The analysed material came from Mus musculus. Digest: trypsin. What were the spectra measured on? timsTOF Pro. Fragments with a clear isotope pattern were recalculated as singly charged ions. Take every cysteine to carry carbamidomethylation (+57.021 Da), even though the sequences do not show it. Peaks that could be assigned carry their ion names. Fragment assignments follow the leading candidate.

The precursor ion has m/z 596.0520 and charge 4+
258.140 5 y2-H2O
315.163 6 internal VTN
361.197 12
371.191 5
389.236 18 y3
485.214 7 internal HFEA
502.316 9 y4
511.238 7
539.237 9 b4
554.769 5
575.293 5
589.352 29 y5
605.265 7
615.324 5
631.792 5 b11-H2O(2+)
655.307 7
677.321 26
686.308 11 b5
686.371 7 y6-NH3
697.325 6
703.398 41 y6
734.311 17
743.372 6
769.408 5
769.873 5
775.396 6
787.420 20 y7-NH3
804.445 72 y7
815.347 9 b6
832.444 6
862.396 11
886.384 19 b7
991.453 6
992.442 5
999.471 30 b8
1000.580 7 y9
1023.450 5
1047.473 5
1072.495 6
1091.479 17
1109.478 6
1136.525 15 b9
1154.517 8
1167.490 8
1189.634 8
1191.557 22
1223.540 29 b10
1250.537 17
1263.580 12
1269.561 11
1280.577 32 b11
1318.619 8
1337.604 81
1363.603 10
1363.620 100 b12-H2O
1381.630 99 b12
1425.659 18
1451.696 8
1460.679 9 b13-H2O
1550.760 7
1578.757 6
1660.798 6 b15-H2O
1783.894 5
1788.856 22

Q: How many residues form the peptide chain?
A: Residues: 21.

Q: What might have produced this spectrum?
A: LCQHFEALHSGTPVTNSLLEK, very high